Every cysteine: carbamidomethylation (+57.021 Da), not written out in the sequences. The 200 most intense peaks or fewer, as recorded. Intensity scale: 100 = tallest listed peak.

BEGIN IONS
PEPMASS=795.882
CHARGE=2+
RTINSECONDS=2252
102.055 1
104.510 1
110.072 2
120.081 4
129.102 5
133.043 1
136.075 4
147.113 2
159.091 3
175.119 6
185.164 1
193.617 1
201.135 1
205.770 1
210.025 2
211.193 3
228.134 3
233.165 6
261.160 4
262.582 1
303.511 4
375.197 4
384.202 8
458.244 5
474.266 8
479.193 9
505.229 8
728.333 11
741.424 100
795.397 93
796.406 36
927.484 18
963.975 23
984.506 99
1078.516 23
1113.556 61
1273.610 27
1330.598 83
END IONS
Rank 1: LFGCEGGEPGLVAER
Certainty: 0.99
Alternative assignments: nothing close
Calculated monoisotopic mass: 1589.7508 Da | Bond coverage: 8 of 14 | Protein: Uncharacterized protein (CHLRE_13g606850v5, A0A2K3D1J1) | Location: 174-188 | Species: Chlamydomonas reinhardtii | Neutral mass: 1589.749 Da | Order taken from the database: L1-F2, G3-C4, G7-E8, P9-L11, A13-E14
Fragment ions: 102.06 Imm-E | 120.08 Imm-F | 133.04 Imm-C(cam) | 175.12 y1 | 233.17 a2 | 261.16 b2 | 375.20 y3 | 474.27 y4 | 741.42 y7 | 927.48 y9 | 984.51 y10 | 1113.56 y11 | 1330.60 y13

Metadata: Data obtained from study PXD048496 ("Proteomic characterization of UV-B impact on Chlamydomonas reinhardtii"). Sample source (organism): Chlamydomonas reinhardtii. Conditions of this sample: material: cells, membrane-enriched pellet; treatment: control (UV-B blocked); time: 16 h; medium: High Salt Medium. The sample was digested using trypsin. For these measurements the instrument was Q Exactive HF.